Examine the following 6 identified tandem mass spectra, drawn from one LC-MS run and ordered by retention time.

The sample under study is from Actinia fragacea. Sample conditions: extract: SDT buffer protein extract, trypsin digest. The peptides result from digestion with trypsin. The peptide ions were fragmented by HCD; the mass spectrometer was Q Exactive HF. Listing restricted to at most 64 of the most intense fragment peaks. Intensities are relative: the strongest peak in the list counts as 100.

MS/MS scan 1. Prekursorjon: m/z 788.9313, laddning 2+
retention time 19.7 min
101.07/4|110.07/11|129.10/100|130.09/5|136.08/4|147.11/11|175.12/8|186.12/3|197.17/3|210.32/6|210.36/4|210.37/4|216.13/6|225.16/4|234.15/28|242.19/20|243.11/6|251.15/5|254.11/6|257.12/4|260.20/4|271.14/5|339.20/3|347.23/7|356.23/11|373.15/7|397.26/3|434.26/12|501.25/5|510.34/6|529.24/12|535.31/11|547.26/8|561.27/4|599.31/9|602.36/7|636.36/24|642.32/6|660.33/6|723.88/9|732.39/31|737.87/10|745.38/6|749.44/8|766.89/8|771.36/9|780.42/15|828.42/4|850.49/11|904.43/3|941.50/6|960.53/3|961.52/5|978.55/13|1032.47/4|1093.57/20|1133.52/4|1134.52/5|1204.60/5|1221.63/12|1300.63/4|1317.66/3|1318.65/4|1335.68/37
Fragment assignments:
- 147.11: y1 +K
- 234.15: y2 +S
- 347.23: y3 +L
- 434.26: y4 +S
- 535.31: y5 +T
- 636.36: y6 +T
- 749.44: y7 +I
- 850.49: y8 +T
- 978.55: y9 +Q
- 1093.57: y10 +D
- 1221.63: y11 +Q
- 1335.68: y12 +N
- 732.39: y13(2+) +K
- 242.19: b2 +IK
- 356.23: b3 +N
- 599.31: b5 +QD
- 828.42: b7 +QT
- 941.50: b8 +I
- 129.10: y1-H2O
- 130.09: y1-NH3
- 216.13: y2-H2O
- 961.52: y9-NH3
- 1204.60: y11-NH3
- 1317.66: y12-H2O
- 1318.65: y12-NH3
- 723.88: y13-NH3(2+)
- 225.16: b2-NH3
- 339.20: b3-NH3
- 780.42: prec-NH3(2+)
- 243.11: int NQ
- 101.07: immonium Q
Shortlist: {"IKNQDQTITTSLSK": 0.99}
Monoisotopic mass: 1575.8468 Da | Share of listed intensity explained: 70% | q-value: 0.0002

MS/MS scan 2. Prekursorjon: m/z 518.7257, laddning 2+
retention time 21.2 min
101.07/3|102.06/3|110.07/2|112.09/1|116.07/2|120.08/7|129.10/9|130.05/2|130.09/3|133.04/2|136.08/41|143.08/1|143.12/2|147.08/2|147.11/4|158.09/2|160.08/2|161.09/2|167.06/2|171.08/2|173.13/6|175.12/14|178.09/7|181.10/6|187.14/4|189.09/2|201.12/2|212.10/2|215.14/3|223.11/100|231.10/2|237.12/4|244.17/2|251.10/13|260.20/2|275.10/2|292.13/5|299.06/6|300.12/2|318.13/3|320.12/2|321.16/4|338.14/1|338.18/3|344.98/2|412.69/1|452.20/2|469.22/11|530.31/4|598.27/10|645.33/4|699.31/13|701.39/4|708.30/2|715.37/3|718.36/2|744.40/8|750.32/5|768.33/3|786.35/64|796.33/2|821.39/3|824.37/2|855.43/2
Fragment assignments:
- 175.12: y1 +R
- 338.18: y2 +Y
- 469.22: y3 +M
- 598.27: y4 +E
- 699.31: y5 +T
- 786.35: y6 +S
- 251.10: b2 +SY
- 338.14: b3 +S
- 158.09: y1-NH3
- 321.16: y2-NH3
- 452.20: y3-NH3
- 768.33: y6-H2O
- 320.12: b3-H2O
- 223.11: a2
- 161.09: int ST-CO
- 171.08: int ST-H2O
- 189.09: int ST
- 231.10: int TE
- 300.12: int STE-H2O
- 318.13: int STE
- 102.06: immonium E
- 112.09: immonium R-NH3
- 136.08: immonium Y
Shortlist: {"SYSTEMYR": 0.99}
Monoisotopic mass: 1035.4331 Da | Share of listed intensity explained: 69% | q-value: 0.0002

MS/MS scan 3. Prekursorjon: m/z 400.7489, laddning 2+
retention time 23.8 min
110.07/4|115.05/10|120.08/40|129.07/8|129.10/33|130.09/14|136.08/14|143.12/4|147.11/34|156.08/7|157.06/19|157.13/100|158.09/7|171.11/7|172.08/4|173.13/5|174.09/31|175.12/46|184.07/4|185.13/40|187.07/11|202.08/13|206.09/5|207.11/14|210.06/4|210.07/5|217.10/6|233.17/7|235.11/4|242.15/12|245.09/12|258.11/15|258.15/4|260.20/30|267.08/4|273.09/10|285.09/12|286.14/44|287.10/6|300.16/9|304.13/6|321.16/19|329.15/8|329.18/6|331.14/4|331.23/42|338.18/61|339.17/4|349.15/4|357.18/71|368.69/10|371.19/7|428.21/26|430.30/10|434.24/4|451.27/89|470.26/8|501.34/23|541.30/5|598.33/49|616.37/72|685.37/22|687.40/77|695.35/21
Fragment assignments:
- 147.11: y1 +K
- 260.20: y2 +I
- 331.23: y3 +A
- 430.30: y4 +V
- 501.34: y5 +A
- 616.37: y6 +D
- 687.40: y7 +A
- 185.13: b2 +LA
- 300.16: b3 +D
- 371.19: b4 +A
- 470.26: b5 +V
- 541.30: b6 +A
- 129.10: y1-H2O
- 130.09: y1-NH3
- 157.13: a2
- 242.15: int AVA
- 258.11: int ADA
- 286.14: int DAV
- 357.18: int ADAV
Shortlist: {"LADAVAIK": 0.99}
Monoisotopic mass: 799.4804 Da | Share of listed intensity explained: 49% | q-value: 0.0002

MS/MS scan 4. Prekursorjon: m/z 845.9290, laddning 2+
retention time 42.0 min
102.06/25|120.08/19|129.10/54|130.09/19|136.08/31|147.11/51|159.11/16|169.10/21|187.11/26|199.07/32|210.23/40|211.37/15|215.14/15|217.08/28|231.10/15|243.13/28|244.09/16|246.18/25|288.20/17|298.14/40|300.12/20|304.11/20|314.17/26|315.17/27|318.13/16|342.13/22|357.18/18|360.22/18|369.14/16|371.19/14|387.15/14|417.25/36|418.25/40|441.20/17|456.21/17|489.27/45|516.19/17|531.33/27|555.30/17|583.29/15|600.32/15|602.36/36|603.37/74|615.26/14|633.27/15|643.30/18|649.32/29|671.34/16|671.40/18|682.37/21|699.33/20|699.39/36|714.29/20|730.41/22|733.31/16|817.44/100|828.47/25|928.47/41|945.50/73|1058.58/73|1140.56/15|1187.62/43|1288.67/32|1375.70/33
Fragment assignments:
- 147.11: y1 +K
- 246.18: y2 +V
- 489.27: y4 +DQ
- 730.41: y6 +QL
- 817.44: y7 +S
- 945.50: y8 +Q
- 1058.58: y9 +L
- 1187.62: y10 +E
- 1288.67: y11 +T
- 1375.70: y12 +S
- 187.11: b2 +VS
- 633.27: b6
- 129.10: y1-H2O
- 130.09: y1-NH3
- 928.47: y8-NH3
- 169.10: b2-H2O
- 298.14: b3-H2O
- 615.26: b6-H2O
- 159.11: a2
- 199.07: int SE-H2O
- 215.14: int EL-CO
- 217.08: int SE
- 231.10: int TE
- 243.13: int EL
- 244.09: int DQ
- 300.12: int EST-H2O
- 304.11: int SES
- 318.13: int EST
- 357.18: int QLD
- 371.19: int ELQ
- 102.06: immonium E
Shortlist: {"VSESTELQSQLDQVK": 0.99}
Monoisotopic mass: 1689.8421 Da | Share of listed intensity explained: 56% | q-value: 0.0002

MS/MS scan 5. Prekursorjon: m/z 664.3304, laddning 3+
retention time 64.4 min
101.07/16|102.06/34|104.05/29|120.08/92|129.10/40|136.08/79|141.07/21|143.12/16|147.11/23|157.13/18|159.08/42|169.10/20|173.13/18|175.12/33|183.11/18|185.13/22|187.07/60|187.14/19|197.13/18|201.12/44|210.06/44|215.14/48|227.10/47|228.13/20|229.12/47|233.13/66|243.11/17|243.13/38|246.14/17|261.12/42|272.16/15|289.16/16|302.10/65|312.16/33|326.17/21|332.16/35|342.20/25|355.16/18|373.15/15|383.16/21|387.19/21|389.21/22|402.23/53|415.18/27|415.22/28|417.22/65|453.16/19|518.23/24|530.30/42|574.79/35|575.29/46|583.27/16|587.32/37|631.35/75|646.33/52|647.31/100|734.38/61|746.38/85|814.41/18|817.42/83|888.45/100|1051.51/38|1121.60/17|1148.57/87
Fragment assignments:
- 175.12: y1 +R
- 289.16: y2 +N
- 417.22: y3 +Q
- 530.30: y4 +I
- 631.35: y5 +T
- 746.38: y6 +D
- 817.42: y7 +A
- 888.45: y8 +A
- 1051.51: y9 +Y
- 1148.57: y10 +P
- 574.79: y10(2+)
- 187.07: b2 +GE
- 302.10: b3 +D
- 415.18: b4 +L
- 159.08: a2
- 387.19: a4
- 332.16: int PYA
- 342.20: int DLL
- 518.23: int PYAAD
- 101.07: immonium Q
- 102.06: immonium E
- 136.08: immonium Y
- 575.29: y10(2+)+i
Shortlist: {"GEDLLESVPYAADTIQNR": 0.99}
Monoisotopic mass: 1989.9643 Da | Share of listed intensity explained: 46% | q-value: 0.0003

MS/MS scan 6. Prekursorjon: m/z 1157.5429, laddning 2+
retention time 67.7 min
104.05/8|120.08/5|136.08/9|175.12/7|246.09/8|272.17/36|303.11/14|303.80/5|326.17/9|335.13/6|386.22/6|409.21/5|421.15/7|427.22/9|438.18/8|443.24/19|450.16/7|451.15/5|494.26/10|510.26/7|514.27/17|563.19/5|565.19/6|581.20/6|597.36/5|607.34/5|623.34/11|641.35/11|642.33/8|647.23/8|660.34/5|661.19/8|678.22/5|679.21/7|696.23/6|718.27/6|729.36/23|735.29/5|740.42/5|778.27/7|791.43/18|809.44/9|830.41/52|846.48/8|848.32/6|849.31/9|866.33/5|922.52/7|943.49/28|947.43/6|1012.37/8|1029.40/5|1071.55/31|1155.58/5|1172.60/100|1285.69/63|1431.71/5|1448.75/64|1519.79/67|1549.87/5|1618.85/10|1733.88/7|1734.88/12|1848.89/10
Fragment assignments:
- 175.12: y1 +R
- 272.17: y2 +P
- 386.22: y3 +N
- 443.24: y4 +G
- 514.27: y5 +A
- 642.33: y6 +Q
- 729.36: y7 +S
- 830.41: y8 +T
- 943.49: y9 +I
- 1071.55: y10 +Q
- 1172.60: y11 +T
- 1285.69: y12 +I
- 1448.75: y13 +Y
- 1519.79: y14 +A
- 1618.85: y15 +V
- 1733.88: y16 +D
- 246.09: b2 +MN
- 303.11: b3 +G
- 581.20: b5 +YD
- 696.23: b6 +D
- 866.33: b8 +VA
- 1029.40: b9 +Y
- 1155.58: y11-NH3
- 1431.71: y13-NH3
- 563.19: b5-H2O
- 678.22: b6-H2O
- 679.21: b6-NH3
- 778.27: b7-NH3
- 848.32: b8-H2O
- 849.31: b8-NH3
- 1012.37: b9-NH3
- 335.13: int NGY
- 450.16: int NGYD
- 451.15: int GYDD
- 104.05: immonium M
- 136.08: immonium Y
- 1734.88: y16+i
Shortlist: {"MNGYDDVAYITQITSQAGNPR": 0.99}
Monoisotopic mass: 2313.0696 Da | Share of listed intensity explained: 77% | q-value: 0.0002